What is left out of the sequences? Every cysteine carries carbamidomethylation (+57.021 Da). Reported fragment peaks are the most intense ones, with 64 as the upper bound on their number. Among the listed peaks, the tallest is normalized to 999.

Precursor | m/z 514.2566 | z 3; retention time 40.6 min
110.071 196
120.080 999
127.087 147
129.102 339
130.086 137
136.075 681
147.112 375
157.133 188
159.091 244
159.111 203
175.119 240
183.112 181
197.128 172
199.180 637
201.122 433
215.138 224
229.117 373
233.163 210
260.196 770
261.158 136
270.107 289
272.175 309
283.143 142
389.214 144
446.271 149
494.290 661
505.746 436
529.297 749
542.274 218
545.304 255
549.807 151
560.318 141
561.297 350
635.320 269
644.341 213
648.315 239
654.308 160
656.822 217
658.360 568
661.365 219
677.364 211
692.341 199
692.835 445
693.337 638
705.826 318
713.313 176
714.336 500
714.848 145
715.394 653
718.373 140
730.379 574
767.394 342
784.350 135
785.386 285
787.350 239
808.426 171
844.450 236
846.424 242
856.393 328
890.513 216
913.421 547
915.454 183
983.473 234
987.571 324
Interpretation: LDASK[Carbamyl]HMWPGDIK
Probability correct: 45%
Competing matches: IDASK[Carbamyl]HMWPGDIK 45%
Leucine and isoleucine cannot be told apart here.
Observed mass: 1539.748 Da
Matched peaks (first sequence):
m/z 110.07: immonium H
m/z 129.10: y1-H2O
m/z 130.09: y1-NH3
m/z 147.11: y1
m/z 159.09: immonium W
m/z 201.12: a2
m/z 229.12: b2
m/z 260.20: y2
m/z 270.11: int PGD
m/z 529.30: y5
m/z 648.32: y11-NH3^2+
m/z 656.82: y11^2+
m/z 705.83: y12-NH3^2+
m/z 714.34: y12^2+
m/z 983.47: y8

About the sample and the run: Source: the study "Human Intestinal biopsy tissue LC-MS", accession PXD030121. Sample source (organism): Homo sapiens. Experimental condition: material: colon biopsy tissue; clinical group: severe ulcerative colitis; treatment: none (no infliximab history). The peptides result from digestion with trypsin. Acquired on Orbitrap Exploris 480 with HCD.